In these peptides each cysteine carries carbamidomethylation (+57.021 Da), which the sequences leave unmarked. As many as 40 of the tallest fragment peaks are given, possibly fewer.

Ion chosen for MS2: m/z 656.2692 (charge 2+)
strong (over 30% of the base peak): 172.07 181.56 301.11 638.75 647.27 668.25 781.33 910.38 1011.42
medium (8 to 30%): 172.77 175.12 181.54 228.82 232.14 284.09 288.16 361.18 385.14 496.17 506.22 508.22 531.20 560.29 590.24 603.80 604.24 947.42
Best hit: NGETELCM(ox)EGR
Reliability: 0.99
Could also be: none in contention
PTMs: oxidation on M8
Calculated monoisotopic mass: 1310.5231 Da
Mass error: +0.6 ppm
Bond coverage: 9 of 10
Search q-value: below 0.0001
Organism: Mus musculus
Peak annotations:
- 172.07: b2
- 175.12: y1
- 232.14: y2
- 284.09: b3-17
- 301.11: b3
- 361.18: y3
- 385.14: b4-17
- 506.22: y8^2+
- 508.22: y4
- 531.20: b5
- 590.24: y10-18^2+
- 647.27: prec-18^2+
- 668.25: y5
- 781.33: y6
- 910.38: y7
- 947.42: y8-64
- 1011.42: y8

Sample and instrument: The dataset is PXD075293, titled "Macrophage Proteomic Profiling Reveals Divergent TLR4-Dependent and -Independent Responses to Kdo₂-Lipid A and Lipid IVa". The origin of the sample is Mus musculus. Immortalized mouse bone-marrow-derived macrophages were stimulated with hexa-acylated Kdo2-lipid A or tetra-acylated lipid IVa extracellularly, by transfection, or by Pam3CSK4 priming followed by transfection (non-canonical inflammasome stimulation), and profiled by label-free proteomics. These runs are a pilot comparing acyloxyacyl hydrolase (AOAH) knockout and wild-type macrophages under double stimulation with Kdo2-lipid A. Urea lysis, TCEP reduction, iodoacetamide alkylation, overnight trypsin digestion, C18 ZipTip desalting; nano-LC C18 50 cm column, 190 min gradient, Orbitrap Fusion Eclipse, positive mode, data-dependent HCD, label-free. Protease used: trypsin. Note that fragmentation was by HCD.